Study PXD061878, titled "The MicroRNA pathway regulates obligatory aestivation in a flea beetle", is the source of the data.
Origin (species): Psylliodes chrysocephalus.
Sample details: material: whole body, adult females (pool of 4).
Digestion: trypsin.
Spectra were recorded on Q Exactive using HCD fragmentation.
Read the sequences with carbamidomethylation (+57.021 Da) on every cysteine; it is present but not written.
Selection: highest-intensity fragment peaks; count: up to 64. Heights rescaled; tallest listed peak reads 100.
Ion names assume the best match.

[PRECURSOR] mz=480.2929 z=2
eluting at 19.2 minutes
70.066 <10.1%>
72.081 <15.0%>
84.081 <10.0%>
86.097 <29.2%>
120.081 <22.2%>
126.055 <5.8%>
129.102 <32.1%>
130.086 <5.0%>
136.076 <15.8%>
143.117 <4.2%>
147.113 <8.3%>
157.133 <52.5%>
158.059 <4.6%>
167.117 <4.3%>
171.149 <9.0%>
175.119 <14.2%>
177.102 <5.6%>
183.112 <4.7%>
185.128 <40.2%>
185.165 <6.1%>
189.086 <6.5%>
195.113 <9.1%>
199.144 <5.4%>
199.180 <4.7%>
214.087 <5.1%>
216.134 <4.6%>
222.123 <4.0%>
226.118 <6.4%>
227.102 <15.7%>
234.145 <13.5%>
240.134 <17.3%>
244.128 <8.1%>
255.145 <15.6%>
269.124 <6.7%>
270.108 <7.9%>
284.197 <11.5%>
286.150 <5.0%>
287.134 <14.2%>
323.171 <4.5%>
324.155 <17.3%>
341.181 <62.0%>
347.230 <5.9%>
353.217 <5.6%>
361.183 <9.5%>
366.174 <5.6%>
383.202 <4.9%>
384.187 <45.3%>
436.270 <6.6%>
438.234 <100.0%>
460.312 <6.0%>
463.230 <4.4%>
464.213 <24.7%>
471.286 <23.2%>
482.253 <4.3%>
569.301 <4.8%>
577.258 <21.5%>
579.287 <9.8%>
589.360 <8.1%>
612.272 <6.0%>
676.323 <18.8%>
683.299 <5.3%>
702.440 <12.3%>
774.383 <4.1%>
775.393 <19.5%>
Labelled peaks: 84.081 = imm K-NH3 | 86.097 = imm L/I | 129.102 = y1-H2O | 130.086 = y1-NH3 | 147.113 = y1 | 216.134 = y2-H2O | 234.145 = y2 | 240.134 = b2-H2O | 347.230 = y3 | 353.217 = b3-H2O | 460.312 = y4 | 471.286 = precursor-H2O++ | 589.360 = y5 | 702.440 = y6
Peptide call: EKIEIISK
ID confidence: high
Close rivals: none
Precursor mass error: +1.4 ppm
Intensity explained: 20%
From protein: C-1-tetrahydrofolate synthase, cytoplasmic (PSYICH_LOCUS15104, A0A9P0GLG2)
Protein positions: 854-861
Protein's organism: Psylliodes chrysocephalus
Observed mass: 958.571 Da
Order not fixed by the main ion series: E1-K2